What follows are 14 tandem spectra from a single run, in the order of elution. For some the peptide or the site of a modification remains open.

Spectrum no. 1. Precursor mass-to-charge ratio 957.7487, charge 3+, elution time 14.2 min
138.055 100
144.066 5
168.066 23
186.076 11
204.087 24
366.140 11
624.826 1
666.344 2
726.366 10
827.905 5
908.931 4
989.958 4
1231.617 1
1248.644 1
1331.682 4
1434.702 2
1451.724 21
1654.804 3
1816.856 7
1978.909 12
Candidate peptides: unknown

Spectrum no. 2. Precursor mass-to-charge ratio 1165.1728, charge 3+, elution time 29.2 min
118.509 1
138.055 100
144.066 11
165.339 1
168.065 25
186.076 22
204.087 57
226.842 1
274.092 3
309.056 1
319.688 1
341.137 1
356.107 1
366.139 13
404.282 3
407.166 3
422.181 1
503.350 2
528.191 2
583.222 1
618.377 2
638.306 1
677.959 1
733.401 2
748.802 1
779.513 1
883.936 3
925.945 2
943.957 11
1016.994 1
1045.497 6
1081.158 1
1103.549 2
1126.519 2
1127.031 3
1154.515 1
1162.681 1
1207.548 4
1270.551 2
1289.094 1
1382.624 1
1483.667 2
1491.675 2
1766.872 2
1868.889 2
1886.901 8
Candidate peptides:
#1 [TMTpro]-VVDDVSN[Glycan:HexNAc5Hex4Fuc1]QTSC[Carbamidomethyl]R (0.90)
Ions assigned: [(138.055, "HexNAc fragment"), (144.066, "HexNAc fragment"), (168.065, "HexNAc-2H2O"), (186.076, "HexNAc-H2O"), (204.087, "HexNAc"), (366.139, "HexHexNAc"), (404.282, "b1"), (422.181, "y3"), (503.350, "b2"), (528.191, "Hex2HexNAc"), (618.377, "b3"), (733.401, "b4"), (943.957, "Y1(2+)"), (1045.497, "Y2(2+)"), (1126.519, "Y3(2+)"), (1127.031, "Y3(2+) M+1"), (1207.548, "Y4(2+)"), (1886.901, "Y1")]

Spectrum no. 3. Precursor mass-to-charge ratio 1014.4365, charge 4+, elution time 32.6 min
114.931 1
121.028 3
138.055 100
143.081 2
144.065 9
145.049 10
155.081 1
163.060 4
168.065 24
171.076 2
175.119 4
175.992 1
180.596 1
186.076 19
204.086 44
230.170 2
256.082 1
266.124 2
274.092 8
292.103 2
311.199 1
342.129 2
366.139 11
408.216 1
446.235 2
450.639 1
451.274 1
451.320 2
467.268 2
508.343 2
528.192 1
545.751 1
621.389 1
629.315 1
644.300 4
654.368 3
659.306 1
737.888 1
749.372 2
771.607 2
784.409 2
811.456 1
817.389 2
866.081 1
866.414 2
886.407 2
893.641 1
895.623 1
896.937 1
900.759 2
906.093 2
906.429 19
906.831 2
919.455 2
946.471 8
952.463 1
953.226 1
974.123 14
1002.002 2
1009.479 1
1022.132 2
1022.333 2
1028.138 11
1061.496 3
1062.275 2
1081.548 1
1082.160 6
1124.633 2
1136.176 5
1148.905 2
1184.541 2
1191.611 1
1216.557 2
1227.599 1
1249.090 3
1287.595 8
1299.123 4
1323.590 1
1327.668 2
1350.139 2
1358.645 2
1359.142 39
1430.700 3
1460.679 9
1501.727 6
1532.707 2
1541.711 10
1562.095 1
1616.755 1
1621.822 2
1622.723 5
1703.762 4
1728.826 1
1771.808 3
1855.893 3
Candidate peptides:
#1 [TMTpro]-YRC[Carbamidomethyl]NDTIPEDYETHQLR, glycosylated (about 1541 Da of glycan, composition uncertain) (0.90)
Ions assigned: [(138.055, "HexNAc fragment"), (144.065, "HexNAc fragment"), (168.065, "HexNAc-2H2O"), (175.119, "y1"), (186.076, "HexNAc-H2O"), (204.086, "HexNAc"), (266.124, "HQ internal"), (342.129, "PED internal"), (366.139, "HexHexNAc"), (528.192, "Hex2HexNAc"), (644.300, "y10(2+)"), (654.368, "y5"), (784.409, "b3"), (906.429, "Y1(3+)"), (946.471, "y7"), (974.123, "Y2(3+)"), (1028.138, "Y3(3+)"), (1061.496, "y8"), (1082.160, "Y4(3+)"), (1136.176, "Y5(3+)"), (1227.599, "b7"), (1287.595, "y10"), (1359.142, "Y1(2+)"), (1460.679, "Y2(2+)"), (1501.727, "y12"), (1541.711, "Y3(2+)"), (1616.755, "y13"), (1622.723, "Y4(2+)"), (1703.762, "Y5(2+)")]

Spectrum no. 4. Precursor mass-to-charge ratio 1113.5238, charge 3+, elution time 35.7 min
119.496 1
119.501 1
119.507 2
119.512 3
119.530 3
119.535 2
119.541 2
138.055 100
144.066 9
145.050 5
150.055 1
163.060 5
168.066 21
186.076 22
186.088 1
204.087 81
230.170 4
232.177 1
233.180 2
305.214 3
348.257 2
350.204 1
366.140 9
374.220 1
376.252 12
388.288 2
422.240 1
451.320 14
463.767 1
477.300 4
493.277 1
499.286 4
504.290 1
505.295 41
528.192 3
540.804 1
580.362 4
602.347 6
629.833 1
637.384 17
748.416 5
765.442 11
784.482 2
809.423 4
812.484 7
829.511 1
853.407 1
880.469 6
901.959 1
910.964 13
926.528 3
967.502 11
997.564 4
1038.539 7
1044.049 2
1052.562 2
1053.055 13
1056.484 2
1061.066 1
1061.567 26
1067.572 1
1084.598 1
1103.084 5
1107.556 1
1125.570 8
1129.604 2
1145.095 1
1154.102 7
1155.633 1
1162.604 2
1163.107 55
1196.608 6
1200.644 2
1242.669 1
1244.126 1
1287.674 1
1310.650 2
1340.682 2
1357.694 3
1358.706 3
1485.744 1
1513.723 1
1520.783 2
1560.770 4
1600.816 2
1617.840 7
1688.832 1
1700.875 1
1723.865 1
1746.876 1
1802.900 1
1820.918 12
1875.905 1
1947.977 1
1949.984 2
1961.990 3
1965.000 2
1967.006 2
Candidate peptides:
#1 [TMTpro]-AEPPLN[Glycan:HexNAc2Hex5]ASASDQGEK[TMTpro] (0.90)
Ions assigned: [(138.055, "HexNAc fragment"), (144.066, "HexNAc fragment"), (168.066, "HexNAc-2H2O"), (186.076, "HexNAc-H2O"), (186.088, "NA internal"), (204.087, "HexNAc"), (305.214, "intact tag"), (348.257, "a1"), (366.140, "HexHexNAc"), (374.220, "y4-H2O(2+)"), (376.252, "b1"), (422.240, "PPLN internal"), (451.320, "y1"), (477.300, "a2"), (493.277, "PPLNA internal"), (505.295, "b2"), (528.192, "Hex2HexNAc"), (580.362, "y2"), (602.347, "b3"), (637.384, "y3"), (748.416, "y4-NH3"), (765.442, "y4"), (809.423, "y13(2+)"), (812.484, "b5"), (880.469, "y5"), (926.528, "b6"), (967.502, "y6"), (997.564, "b7"), (1038.539, "y7"), (1061.567, "Y0(2+)"), (1067.572, "b8-NH3"), (1084.598, "b8"), (1107.556, "y8-H2O"), (1125.570, "y8"), (1155.633, "b9"), (1163.107, "Y1(2+)"), (1196.608, "y9"), (1242.669, "b10"), (1310.650, "y10"), (1357.694, "b11"), (1358.706, "b11 M+1"), (1485.744, "b12"), (1520.783, "y12"), (1600.816, "y13-NH3"), (1617.840, "y13"), (1746.876, "y14")]

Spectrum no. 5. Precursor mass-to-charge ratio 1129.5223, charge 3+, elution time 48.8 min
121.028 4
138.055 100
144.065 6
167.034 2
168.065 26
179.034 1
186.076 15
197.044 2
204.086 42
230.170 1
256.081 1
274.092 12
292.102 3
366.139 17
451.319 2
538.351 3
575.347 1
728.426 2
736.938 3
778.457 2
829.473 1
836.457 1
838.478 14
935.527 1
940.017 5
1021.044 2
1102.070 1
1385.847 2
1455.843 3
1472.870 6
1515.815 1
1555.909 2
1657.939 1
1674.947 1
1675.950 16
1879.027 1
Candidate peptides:
#1 [TMTpro]-GVNFN[Glycan:HexNAc4Hex5NeuAc1]VSK[TMTpro] (0.90)
Ions assigned: [(138.055, "HexNAc fragment"), (144.065, "HexNAc fragment"), (168.065, "HexNAc-2H2O"), (186.076, "HexNAc-H2O"), (204.086, "HexNAc"), (274.092, "NeuAc-H2O"), (292.102, "NeuAc"), (366.139, "HexHexNAc"), (451.319, "y1"), (538.351, "y2"), (575.347, "b3"), (736.938, "Y0(2+)"), (836.457, "b5"), (838.478, "Y1(2+)"), (935.527, "b6"), (940.017, "Y2(2+)"), (1021.044, "Y3(2+)"), (1102.070, "Y4(2+)"), (1472.870, "Y0"), (1675.950, "Y1"), (1879.027, "Y2")]

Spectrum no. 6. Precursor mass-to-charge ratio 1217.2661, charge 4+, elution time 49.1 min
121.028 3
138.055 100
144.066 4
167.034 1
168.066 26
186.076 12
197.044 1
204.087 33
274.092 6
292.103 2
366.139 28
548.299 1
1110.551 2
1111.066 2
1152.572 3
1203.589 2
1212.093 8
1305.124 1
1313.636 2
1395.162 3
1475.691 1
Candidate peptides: unknown

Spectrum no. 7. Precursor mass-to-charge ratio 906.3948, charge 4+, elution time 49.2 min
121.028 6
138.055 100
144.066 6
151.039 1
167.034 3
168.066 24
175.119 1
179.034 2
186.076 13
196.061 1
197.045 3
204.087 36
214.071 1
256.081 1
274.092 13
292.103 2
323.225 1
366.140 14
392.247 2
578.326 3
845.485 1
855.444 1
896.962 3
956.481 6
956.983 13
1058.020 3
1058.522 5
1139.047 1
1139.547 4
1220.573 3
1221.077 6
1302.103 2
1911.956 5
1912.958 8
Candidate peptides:
#1 [TMTpro]-SWPAVGN[Glycan:HexNAc4Hex5NeuAc1]C[Carbamidomethyl]SSALR (0.90)
Ions assigned: [(138.055, "HexNAc fragment"), (144.066, "HexNAc fragment"), (168.066, "HexNAc-2H2O"), (175.119, "y1"), (186.076, "HexNAc-H2O"), (204.087, "HexNAc"), (274.092, "NeuAc-H2O"), (292.103, "NeuAc"), (366.140, "HexHexNAc"), (392.247, "b1"), (578.326, "b2"), (845.485, "b5"), (956.481, "Y1(2+)"), (956.983, "Y1(2+) M+1"), (1058.020, "Y2(2+)"), (1058.522, "Y2(2+) M+1"), (1139.047, "Y3(2+)"), (1911.956, "Y1"), (1912.958, "Y1 M+1")]

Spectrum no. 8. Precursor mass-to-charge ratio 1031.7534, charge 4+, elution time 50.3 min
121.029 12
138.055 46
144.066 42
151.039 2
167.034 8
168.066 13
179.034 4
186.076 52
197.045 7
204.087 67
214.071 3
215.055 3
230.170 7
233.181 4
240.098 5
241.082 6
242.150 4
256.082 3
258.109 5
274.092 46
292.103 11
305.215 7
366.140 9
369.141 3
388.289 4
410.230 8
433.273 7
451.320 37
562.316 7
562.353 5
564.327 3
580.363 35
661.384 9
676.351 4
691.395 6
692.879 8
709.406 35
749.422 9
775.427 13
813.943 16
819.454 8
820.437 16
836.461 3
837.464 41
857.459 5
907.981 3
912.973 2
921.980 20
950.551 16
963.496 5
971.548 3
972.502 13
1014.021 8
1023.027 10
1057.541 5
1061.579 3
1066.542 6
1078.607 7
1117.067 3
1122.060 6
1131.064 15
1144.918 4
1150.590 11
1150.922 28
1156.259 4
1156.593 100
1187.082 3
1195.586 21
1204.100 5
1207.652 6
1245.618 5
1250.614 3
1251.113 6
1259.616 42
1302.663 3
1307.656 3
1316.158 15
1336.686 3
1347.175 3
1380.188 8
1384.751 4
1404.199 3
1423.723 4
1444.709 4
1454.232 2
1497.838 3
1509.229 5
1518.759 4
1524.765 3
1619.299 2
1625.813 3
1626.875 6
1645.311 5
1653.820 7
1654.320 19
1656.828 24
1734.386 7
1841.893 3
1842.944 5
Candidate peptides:
#1 [TMTpro]-QEVNPVRQEIESETTSEEQIQEEK[TMTpro] with O-linked sugar of composition HexNAc1Hex1NeuAc1 (+656.228 Da) (unlocalised) (0.90)
Ions assigned: [(138.055, "HexNAc fragment"), (144.066, "HexNAc fragment"), (168.066, "HexNAc-2H2O"), (186.076, "HexNAc-H2O"), (204.087, "HexNAc"), (240.098, "QE-H2O internal"), (242.150, "QI internal"), (258.109, "QE internal"), (274.092, "NeuAc-H2O"), (292.103, "NeuAc"), (305.215, "intact tag"), (366.140, "HexHexNAc"), (410.230, "y4-H2O(2+)"), (433.273, "b1"), (451.320, "y1"), (562.316, "b2"), (562.353, "y2-H2O"), (564.327, "b7(2+)"), (580.363, "y2"), (661.384, "b3"), (691.395, "y3-H2O"), (692.879, "b9(2+)"), (709.406, "y3"), (749.422, "b10(2+)"), (775.427, "b4"), (813.943, "b11(2+)"), (819.454, "y4-H2O"), (820.437, "y4-NH3"), (837.464, "y4"), (857.459, "b12(2+)"), (912.973, "b13-H2O(2+)"), (921.980, "b13(2+)"), (950.551, "y5"), (963.496, "b14-H2O(2+)"), (971.548, "b6"), (972.502, "b14(2+)"), (1014.021, "b15-H2O(2+)"), (1023.027, "b15(2+)"), (1057.541, "b16-H2O(2+)"), (1061.579, "y6-NH3"), (1066.542, "b16(2+)"), (1078.607, "y6"), (1122.060, "b17-H2O(2+)"), (1131.064, "b17(2+)"), (1156.593, "Y0(3+)"), (1187.082, "b18-NH3(2+)"), (1195.586, "b18(2+)"), (1207.652, "y7"), (1250.614, "b19-H2O(2+)"), (1251.113, "b19-NH3(2+)"), (1259.616, "b19(2+)"), (1307.656, "b20-NH3(2+)"), (1316.158, "b20(2+)"), (1336.686, "y8"), (1347.175, "y20(2+)"), (1380.188, "b21(2+)"), (1384.751, "b9"), (1404.199, "y21(2+)"), (1423.723, "y9"), (1444.709, "b22(2+)"), (1497.838, "b10"), (1509.229, "b23(2+)"), (1524.765, "y10"), (1625.813, "y11"), (1626.875, "b11"), (1734.386, "Y0(2+)"), (1841.893, "y13"), (1842.944, "b13")]

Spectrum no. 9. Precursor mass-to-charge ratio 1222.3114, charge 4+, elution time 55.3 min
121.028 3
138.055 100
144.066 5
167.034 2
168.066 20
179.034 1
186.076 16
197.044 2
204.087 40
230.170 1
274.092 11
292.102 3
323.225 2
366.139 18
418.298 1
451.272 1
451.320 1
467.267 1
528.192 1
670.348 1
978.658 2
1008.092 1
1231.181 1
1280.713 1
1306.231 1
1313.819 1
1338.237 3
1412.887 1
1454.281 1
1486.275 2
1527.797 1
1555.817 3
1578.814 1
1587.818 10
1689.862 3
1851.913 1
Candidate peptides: none found

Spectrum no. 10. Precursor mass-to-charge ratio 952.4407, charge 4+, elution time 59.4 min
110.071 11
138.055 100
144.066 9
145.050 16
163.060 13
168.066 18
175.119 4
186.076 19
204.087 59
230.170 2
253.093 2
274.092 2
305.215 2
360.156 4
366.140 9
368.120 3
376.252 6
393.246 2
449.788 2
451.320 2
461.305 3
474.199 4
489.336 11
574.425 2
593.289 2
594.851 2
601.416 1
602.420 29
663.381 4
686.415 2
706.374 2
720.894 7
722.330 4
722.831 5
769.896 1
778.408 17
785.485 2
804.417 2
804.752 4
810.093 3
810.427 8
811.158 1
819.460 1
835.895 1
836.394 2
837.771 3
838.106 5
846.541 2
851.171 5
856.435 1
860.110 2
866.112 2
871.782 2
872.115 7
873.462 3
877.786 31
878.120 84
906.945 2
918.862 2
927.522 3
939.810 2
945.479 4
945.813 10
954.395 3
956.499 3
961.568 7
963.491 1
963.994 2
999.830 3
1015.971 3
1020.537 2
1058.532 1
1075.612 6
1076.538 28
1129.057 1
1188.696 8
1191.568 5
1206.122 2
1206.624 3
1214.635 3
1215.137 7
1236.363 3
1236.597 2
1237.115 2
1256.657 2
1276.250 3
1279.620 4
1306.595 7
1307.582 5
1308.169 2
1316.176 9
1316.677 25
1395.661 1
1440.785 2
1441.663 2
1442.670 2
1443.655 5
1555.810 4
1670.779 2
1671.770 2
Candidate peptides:
#1 [TMTpro]-ALLPFDNLHDDPC[Carbamidomethyl]LLTN[Glycan:HexNAc2Hex6]R (0.90)
Ions assigned: [(110.071, "immonium H"), (138.055, "HexNAc fragment"), (144.066, "HexNAc fragment"), (168.066, "HexNAc-2H2O"), (175.119, "y1"), (186.076, "HexNAc-H2O"), (204.087, "HexNAc"), (253.093, "HD internal"), (305.215, "intact tag"), (360.156, "PFD internal"), (366.140, "HexHexNAc"), (368.120, "HDD internal"), (376.252, "b1"), (474.199, "PFDN internal"), (489.336, "b2"), (574.425, "a3"), (602.420, "b3"), (663.381, "b9(2+)"), (720.894, "b10(2+)"), (769.896, "b11-NH3(2+)"), (778.408, "b11(2+)"), (810.093, "Y0(3+)"), (810.427, "Y0(3+) M+1"), (846.541, "b5"), (856.435, "y7-NH3"), (873.462, "y7"), (877.786, "Y1(3+)"), (878.120, "Y1(3+) M+1"), (906.945, "b13(2+)"), (945.479, "Y2(3+)"), (945.813, "Y2(3+) M+1"), (961.568, "b6"), (963.491, "b14(2+)"), (963.994, "b14(2+) M+1"), (1075.612, "b7"), (1188.696, "b8"), (1214.635, "Y0(2+)"), (1215.137, "Y0(2+) M+1"), (1316.176, "Y1(2+)"), (1316.677, "Y1(2+) M+1"), (1440.785, "b10"), (1555.810, "b11")]

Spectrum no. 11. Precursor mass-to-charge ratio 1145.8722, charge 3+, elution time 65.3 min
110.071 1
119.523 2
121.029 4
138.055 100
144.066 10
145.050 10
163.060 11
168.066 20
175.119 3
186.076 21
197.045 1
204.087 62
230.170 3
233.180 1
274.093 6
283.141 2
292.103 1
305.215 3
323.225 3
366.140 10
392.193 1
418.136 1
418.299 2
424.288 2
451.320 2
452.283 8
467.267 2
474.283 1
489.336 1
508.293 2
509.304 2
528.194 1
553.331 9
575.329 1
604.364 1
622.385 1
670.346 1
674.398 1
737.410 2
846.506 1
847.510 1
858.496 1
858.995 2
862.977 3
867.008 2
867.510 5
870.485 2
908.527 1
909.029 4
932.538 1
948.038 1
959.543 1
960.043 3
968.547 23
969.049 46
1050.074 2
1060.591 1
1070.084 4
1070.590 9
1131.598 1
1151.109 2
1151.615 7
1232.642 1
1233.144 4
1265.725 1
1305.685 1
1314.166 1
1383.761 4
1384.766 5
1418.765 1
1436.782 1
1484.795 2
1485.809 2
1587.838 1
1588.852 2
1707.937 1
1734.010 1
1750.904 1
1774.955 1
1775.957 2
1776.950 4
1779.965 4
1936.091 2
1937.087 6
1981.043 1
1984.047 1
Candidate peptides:
#1 [TMTpro]-FTPPVVNVTWLR plus an N-glycan near 1703 Da; its composition is open (0.90)
Ions assigned: [(138.055, "HexNAc fragment"), (144.066, "HexNAc fragment"), (168.066, "HexNAc-2H2O"), (175.119, "y1"), (186.076, "HexNAc-H2O"), (204.087, "HexNAc"), (305.215, "intact tag"), (366.140, "HexHexNAc"), (424.288, "a1"), (452.283, "b1"), (474.283, "y3"), (528.194, "Hex2HexNAc"), (553.331, "b2"), (575.329, "y4"), (622.385, "a3"), (674.398, "y5"), (846.506, "b5"), (867.008, "Y0(2+)"), (867.510, "Y0(2+) M+1"), (870.485, "y7-NH3"), (968.547, "Y1(2+)"), (969.049, "Y1(2+) M+1"), (1070.084, "Y2(2+)"), (1070.590, "Y2(2+) M+1"), (1151.109, "Y3(2+)"), (1936.091, "Y1")]

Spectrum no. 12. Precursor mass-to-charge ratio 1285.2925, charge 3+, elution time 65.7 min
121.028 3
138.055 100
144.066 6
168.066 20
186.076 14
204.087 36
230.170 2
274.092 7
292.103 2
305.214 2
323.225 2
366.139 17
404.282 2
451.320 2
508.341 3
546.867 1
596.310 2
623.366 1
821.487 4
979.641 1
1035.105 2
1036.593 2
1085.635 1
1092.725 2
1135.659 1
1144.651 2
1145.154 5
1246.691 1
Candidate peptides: no peptide assigned

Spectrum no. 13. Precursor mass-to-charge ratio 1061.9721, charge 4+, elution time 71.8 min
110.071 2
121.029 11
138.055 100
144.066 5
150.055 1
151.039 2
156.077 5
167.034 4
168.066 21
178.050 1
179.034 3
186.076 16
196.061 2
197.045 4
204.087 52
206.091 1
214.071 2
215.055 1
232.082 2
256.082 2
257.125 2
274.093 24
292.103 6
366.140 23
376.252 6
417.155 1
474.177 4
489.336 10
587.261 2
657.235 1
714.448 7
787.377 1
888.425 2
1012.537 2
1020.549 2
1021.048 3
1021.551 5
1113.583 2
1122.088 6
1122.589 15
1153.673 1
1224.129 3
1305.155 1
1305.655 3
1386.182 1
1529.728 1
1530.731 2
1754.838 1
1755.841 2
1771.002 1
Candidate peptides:
#1 [TMTpro]-ALPQPQN[Glycan:HexNAc4Hex5NeuAc2]VTSLLGC[Carbamidomethyl]TH (0.90)
Ions assigned: [(110.071, "immonium H"), (138.055, "HexNAc fragment"), (144.066, "HexNAc fragment"), (156.077, "y1"), (168.066, "HexNAc-2H2O"), (186.076, "HexNAc-H2O"), (204.087, "HexNAc"), (257.125, "y2"), (274.093, "NeuAc-H2O"), (292.103, "NeuAc"), (366.140, "HexHexNAc"), (376.252, "b1"), (417.155, "y3"), (474.177, "y4"), (489.336, "b2"), (587.261, "y5"), (657.235, "HexHexNAcNeuAc"), (714.448, "b4"), (787.377, "y7"), (888.425, "y8"), (1020.549, "Y0(2+)"), (1021.048, "Y0(2+) M+1"), (1021.551, "Y0(2+) M+2"), (1122.088, "Y1(2+)"), (1122.589, "Y1(2+) M+1")]

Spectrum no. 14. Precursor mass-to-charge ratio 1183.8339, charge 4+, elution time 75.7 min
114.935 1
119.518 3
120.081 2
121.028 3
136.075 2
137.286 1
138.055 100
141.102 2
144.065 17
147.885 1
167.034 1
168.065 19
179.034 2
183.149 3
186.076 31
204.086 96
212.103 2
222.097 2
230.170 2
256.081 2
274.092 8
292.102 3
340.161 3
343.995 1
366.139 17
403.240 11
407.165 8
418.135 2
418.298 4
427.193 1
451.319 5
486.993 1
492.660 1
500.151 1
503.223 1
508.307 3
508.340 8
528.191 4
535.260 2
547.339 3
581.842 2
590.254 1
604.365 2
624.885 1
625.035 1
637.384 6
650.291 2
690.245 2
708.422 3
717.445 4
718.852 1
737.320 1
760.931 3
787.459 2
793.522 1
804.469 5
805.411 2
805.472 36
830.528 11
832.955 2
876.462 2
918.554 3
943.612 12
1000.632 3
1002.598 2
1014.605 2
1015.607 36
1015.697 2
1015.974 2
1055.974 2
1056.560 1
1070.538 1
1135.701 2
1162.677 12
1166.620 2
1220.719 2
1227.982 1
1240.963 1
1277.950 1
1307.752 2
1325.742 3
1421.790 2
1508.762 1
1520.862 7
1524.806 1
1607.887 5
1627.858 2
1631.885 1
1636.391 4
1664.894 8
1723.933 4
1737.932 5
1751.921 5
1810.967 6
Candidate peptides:
#1 [TMTpro]-LEGLLLGYGSNVSPNQYFPLPAEGK[TMTpro] with an N-glycan of about 1461 Da, composition not settled (0.90)
Ions assigned: [(120.081, "immonium F"), (136.075, "immonium Y"), (138.055, "HexNAc fragment"), (144.065, "HexNAc fragment"), (168.065, "HexNAc-2H2O"), (186.076, "HexNAc-H2O"), (204.086, "HexNAc"), (212.103, "PN internal"), (340.161, "PNQ internal"), (366.139, "HexHexNAc"), (403.240, "y5(2+)"), (418.298, "b1"), (427.193, "SPNQ internal"), (451.319, "y1"), (503.223, "PNQY internal"), (508.307, "y7(2+)"), (508.340, "y2"), (528.191, "Hex2HexNAc"), (547.339, "b2"), (581.842, "y8(2+)"), (604.365, "b3"), (637.384, "y3"), (650.291, "PNQYF internal"), (708.422, "y4"), (717.445, "b4"), (787.459, "y5-H2O"), (805.472, "y5"), (830.528, "b5"), (832.955, "y12(2+)"), (876.462, "y13(2+)"), (918.554, "y6"), (943.612, "b6"), (1000.632, "b7"), (1015.607, "y7"), (1162.677, "y8"), (1220.719, "b9"), (1307.752, "b10"), (1325.742, "y9"), (1421.790, "b11"), (1520.862, "b12"), (1607.887, "b13"), (1636.391, "Y0(2+)"), (1664.894, "y12"), (1737.932, "Y1(2+)"), (1751.921, "y13")]

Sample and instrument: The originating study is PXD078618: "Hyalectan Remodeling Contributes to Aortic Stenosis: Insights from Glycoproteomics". Source species: Homo sapiens. Guanidine HCl extracts of valve leaflets; reduction, alkylation, trypsin/LysC digestion, C18 cleanup, TMTpro 16plex labelling, HILIC-Z glycopeptide enrichment into 16 fractions; nanoLC C18 on Orbitrap Ascend with HCD-alt-EThcD. Sample conditions: material: aortic valve leaflet; extract: guanidine HCl extract, glycopeptide enriched (HILIC-Z); multiplexed groups: control valve, noncalcified and calcified regions of diseased valve, pooled reference. Protease used: trypsin. The mass spectrometer used was Orbitrap Ascend, with HCD as the fragmentation method.